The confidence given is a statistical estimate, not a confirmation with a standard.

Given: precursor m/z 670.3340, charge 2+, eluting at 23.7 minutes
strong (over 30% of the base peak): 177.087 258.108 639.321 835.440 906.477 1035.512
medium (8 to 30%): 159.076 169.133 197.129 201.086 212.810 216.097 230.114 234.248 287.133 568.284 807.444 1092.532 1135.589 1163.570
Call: APRNEAPVAEGASA (prob. 99%)
Mods: none
Molecular formula: C55H90N18O21
Cleavages seen: 7 of 13
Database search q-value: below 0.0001
Source protein: 30S ribosomal protein S3 (rpsC, A0ACD4B4N2)
Residues: 238-251
Neutral mass: 1338.653 Da
Annotation:
y2-H2O 159.076
internal PV-CO 169.133
y2 177.087
internal PV 197.129
internal EA 201.086
internal GAS 216.097
y3-H2O 230.114
internal AEG 258.108
y4-H2O 287.133
b5 568.284
b6 639.321
a8 807.444
b8 835.440
b9 906.477
b10 1035.512
b11 1092.532
a12 1135.589
b12 1163.570

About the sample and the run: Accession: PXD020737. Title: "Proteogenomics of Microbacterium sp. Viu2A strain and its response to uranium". Sampled organism(s): Microbacterium sp. Recorded for this sample: strain: Viu2A. Digestion: trypsin. For these measurements the instrument was Q Exactive HF.